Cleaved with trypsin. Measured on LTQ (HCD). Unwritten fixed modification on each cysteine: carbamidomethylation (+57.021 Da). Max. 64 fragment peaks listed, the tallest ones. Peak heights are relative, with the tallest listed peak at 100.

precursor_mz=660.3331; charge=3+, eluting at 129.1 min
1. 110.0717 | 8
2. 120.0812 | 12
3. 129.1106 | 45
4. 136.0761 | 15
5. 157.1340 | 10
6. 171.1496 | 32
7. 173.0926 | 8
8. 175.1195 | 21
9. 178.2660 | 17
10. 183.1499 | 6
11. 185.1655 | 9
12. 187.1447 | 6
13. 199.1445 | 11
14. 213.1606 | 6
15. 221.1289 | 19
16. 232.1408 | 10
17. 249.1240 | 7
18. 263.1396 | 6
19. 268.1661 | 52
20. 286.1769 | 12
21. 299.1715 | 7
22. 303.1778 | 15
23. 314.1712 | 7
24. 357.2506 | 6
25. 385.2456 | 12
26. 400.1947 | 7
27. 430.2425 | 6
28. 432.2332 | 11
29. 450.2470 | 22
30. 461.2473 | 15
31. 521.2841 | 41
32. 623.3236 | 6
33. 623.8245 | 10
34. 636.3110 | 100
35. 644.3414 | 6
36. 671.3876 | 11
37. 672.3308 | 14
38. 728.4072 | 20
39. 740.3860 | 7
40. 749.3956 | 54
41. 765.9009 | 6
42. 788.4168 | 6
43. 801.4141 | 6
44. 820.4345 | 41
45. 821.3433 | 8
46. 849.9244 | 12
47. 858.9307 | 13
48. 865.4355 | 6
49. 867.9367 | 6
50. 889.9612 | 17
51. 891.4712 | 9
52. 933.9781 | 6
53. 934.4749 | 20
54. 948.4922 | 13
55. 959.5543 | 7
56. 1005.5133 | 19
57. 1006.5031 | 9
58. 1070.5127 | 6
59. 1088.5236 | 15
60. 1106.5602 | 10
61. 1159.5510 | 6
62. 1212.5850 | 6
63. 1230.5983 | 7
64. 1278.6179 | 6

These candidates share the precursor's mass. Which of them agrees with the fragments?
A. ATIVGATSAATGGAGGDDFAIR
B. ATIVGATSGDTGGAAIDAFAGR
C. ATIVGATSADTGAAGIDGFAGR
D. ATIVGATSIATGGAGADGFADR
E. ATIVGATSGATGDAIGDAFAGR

Option B. The b and y ion matches total 5 for A, 19 for B, 9 for C, 5 for D and 10 for E.

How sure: confident
Assigned peaks: 175.1195 (y1 +R); 232.1408 (y2 +G); 303.1778 (y3 +A); 450.2470 (y4 +F); 521.2841 (y5 +A); 636.3110 (y6 +D); 749.3956 (y7 +I); 820.4345 (y8 +A); 891.4712 (y9 +A); 948.4922 (y10 +G); 1005.5133 (y11 +G); 1106.5602 (y12 +T); 1278.6179 (y14 +GD); 173.0926 (b2 +AT); 286.1769 (b3 +I); 385.2456 (b4 +V); 1088.5236 (b13); 1159.5510 (b14 +A); 1230.5983 (b15 +A); 432.2332 (y4-H2O); 268.1661 (b3-H2O); 1070.5127 (b13-H2O); 1212.5850 (b15-H2O); 357.2506 (a4); 185.1655 (int IV-CO); 213.1606 (int IV); 120.0812 (imm. F)